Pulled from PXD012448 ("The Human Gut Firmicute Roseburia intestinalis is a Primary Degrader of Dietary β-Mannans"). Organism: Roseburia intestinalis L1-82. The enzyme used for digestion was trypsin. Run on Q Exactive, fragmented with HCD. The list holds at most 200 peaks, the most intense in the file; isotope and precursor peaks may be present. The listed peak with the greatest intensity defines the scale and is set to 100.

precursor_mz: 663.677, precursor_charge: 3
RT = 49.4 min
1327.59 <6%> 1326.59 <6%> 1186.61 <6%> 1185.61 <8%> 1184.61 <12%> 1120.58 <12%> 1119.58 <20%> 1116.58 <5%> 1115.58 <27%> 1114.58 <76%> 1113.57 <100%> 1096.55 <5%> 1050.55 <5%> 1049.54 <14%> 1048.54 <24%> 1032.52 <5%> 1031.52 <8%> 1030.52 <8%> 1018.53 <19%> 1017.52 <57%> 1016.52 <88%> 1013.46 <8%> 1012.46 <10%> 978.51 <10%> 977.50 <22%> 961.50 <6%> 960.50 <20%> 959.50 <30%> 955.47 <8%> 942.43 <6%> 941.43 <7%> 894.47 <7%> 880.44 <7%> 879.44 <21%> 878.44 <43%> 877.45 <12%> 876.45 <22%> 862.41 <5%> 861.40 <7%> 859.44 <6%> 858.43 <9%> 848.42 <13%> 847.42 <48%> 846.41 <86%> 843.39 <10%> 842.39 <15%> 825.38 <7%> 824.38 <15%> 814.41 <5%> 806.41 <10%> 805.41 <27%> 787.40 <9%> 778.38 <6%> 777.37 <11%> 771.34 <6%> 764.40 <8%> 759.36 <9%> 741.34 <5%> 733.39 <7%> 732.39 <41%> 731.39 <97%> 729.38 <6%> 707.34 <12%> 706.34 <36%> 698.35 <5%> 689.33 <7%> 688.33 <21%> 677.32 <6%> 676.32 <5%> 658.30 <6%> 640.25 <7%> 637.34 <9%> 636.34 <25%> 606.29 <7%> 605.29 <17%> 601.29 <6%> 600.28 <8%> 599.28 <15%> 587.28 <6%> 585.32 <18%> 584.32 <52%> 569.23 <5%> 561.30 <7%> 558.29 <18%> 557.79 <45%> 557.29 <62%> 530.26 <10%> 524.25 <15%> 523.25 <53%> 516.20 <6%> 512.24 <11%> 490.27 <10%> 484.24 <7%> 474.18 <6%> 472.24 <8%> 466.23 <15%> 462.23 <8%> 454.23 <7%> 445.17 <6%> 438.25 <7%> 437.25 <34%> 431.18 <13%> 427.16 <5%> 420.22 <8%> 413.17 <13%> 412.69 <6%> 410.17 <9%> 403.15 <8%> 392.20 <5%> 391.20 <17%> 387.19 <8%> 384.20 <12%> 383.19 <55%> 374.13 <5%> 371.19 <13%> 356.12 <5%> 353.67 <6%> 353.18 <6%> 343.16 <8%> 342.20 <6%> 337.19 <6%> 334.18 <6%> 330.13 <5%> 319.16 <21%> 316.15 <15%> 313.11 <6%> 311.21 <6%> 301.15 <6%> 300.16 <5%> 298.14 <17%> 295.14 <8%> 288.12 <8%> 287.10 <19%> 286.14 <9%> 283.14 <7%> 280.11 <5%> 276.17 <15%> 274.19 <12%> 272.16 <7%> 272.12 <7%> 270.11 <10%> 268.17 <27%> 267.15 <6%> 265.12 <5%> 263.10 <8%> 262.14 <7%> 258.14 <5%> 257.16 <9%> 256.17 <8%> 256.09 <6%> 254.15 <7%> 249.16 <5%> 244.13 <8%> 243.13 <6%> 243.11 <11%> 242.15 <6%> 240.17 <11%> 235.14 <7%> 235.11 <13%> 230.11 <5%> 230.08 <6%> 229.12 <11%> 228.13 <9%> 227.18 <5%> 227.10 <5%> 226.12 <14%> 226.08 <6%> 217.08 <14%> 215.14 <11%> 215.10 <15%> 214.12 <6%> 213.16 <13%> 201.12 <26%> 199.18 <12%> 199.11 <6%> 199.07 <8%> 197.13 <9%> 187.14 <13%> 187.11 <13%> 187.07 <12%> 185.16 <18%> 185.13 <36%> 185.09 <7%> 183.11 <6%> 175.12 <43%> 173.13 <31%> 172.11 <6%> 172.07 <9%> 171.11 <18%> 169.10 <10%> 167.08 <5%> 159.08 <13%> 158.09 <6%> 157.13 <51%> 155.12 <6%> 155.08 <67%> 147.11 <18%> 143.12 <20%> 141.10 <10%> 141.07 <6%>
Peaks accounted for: 1113.57 y9 | 731.39 y5 | 1016.52 y8 | 846.41 y6 | 1114.58 y9 iso1 | 155.08 internal PG | 557.29 y9^2+ | 1017.52 y8 iso1 | 383.19 internal PGLD | 523.25 internal LDFF | 584.32 y4 | 847.42 y6 iso1 | 557.79 y9^2+ iso1 | 175.12 y1 | 732.39 y5 iso1 | 706.34 b6 | 437.25 y3 | 173.13 internal TV-CO | 959.50 y7 | 805.41 b7 | 268.17 internal VAP | 1115.58 y9 iso2 | 201.12 internal TV | 876.45 b8 | 688.33 b6-H2O | 960.50 y7 iso1 | 143.12 internal VA-CO | 1018.53 y8 iso2 | 585.32 y4 iso1 | 558.29 y9^2+ iso2 | 171.11 internal VA | 391.20 b3 | 298.14 internal VDT-H2O | 605.29 b5 | 276.17 b2 | 316.15 internal VDT | 524.25 internal LDFF iso1 | 215.10 internal DV | 226.12 internal APG | 217.08 internal DT | 235.11 internal DF-CO | 848.42 y6 iso2 | 187.11 internal DV-CO | 431.18 internal DVDT | 1184.61 y10 | 384.20 internal PGLD iso1 | 707.34 b6 iso1 | 877.45 b8 iso1 | 274.19 y2 | 229.12 internal LD | 169.10 internal AP | 806.41 b7 iso1 | 141.10 internal AP-CO | 530.26 internal PGLDF | 490.27 b4 | 257.16 y2-NH3 | 787.40 b7-H2O | 410.17 internal DFF | 286.14 internal GLD | 295.14 internal FF | 387.19 internal DTVA | 1030.52 b10 | 420.22 y3-NH3 | 1185.61 y10 iso1 | 244.13 internal KD | 199.07 internal DT-H2O | 263.10 internal DF | 1031.52 b10 iso1 | 438.25 y3 iso1 | 606.29 b5 iso1 | 254.15 internal TVA-H2O | 689.33 b6-H2O iso1 | 272.16 internal TVA | 733.39 y5 iso2 | 183.11 internal TV-H2O | 267.15 internal FF-CO | 677.32 internal PGLDFF | 158.09 y1-NH3 | 353.67 b6^2+ | 587.28 b5-H2O | 961.50 y7 iso2 | 1186.61 y10 iso2 | 330.13 internal DVD | 1116.58 y9 iso3 | 1032.52 b10 iso2 | 392.20 b3 iso1 | 1096.55 y9-NH3
Best match: FKDVDTVAPGLDFFYVR
Confidence in the match: firm
Modifications: none | Formula: C95H137N21O26 | Calculated mass: 1988.0044 Da | Intensity explained: 63% | From protein: SH3 domain protein (RIL182_01722, C7GCC0) | Protein positions: 165-181 | Organism: Roseburia intestinalis
Likely interfering peptide: VLEYLGYLGITVDAQANEVHGEEK (4+, m/z 662.59): 147.11 y1 | 213.16 b2 | 342.20 b3 | 599.28 y5 | 698.35 y6 | 941.43 y8 | 1012.46 y9 | 1326.59 y12